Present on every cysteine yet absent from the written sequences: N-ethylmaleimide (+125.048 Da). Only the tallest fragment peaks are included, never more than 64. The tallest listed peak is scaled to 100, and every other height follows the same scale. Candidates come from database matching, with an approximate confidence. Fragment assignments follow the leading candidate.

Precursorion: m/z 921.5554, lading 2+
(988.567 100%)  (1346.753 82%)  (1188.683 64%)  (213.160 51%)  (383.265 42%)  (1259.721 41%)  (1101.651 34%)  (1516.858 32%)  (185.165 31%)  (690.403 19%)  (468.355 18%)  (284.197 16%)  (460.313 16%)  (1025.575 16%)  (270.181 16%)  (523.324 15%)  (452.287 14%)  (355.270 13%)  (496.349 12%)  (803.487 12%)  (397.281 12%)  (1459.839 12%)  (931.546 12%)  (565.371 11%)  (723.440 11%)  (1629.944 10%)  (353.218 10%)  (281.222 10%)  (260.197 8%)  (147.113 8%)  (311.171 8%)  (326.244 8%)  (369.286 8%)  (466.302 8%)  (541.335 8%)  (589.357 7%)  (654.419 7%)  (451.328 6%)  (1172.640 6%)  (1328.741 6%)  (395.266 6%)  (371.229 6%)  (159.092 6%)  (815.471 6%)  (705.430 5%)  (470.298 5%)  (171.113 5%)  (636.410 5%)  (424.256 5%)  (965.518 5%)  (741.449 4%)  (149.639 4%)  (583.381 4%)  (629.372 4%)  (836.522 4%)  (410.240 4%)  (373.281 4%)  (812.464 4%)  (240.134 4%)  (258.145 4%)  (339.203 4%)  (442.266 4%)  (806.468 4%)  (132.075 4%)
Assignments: {"y1 +K": 147.11, "y2 +I": 260.20, "y3 +L": 373.28, "y4 +S": 460.31, "y5 +E": 589.36, "y6 +T": 690.40, "y7 +L": 803.49, "y8 +Q": 931.55, "y9 +G": 988.57, "y10 +I": 1101.65, "y11 +S": 1188.68, "y12 +A": 1259.72, "y13 +S": 1346.75, "y14 +L": 1459.84, "y15 +G": 1516.86, "y16 +L": 1629.94, "y16++": 815.47, "b2 +VL": 213.16, "b3 +L": 326.24, "b4 +G": 383.27, "b5 +L": 496.35, "b6 +S": 583.38, "b7 +A": 654.42, "b8 +S": 741.45, "y3-H2O": 355.27, "y13-H2O": 1328.74, "y16-H2O++": 806.47, "b6-H2O": 565.37, "b7-H2O": 636.41, "b8-H2O": 723.44, "b9-H2O": 836.52, "a2": 185.17, "a5": 468.36, "internal LG": 171.11, "internal GLS-H2O": 240.13, "internal GLS": 258.15, "internal LLG": 284.20, "internal LGLS": 371.23, "internal LLGL": 397.28}
Peptide matches:
1. VLLGLSASIGQLTESLIK - 99%
Modified residues: none
Elemental formula: C83H148N20O26
Calculated mass: 1841.0874 Da
Cleavages seen: 16 of 17
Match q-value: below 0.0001
Protein: Tubulin-specific chaperone D (Tbcd, Q9VQ78)
Measured neutral mass: 1841.096 Da

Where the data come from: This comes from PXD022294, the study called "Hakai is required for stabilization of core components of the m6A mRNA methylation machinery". Taxonomy: Drosophila melanogaster. Experimental condition: strain: S2R+; material: cells; genotype: control knockdown (lacZ dsRNA). Digestion was done with trypsin. Fragmentation was carried out by HCD, with Q Exactive Plus as the instrument.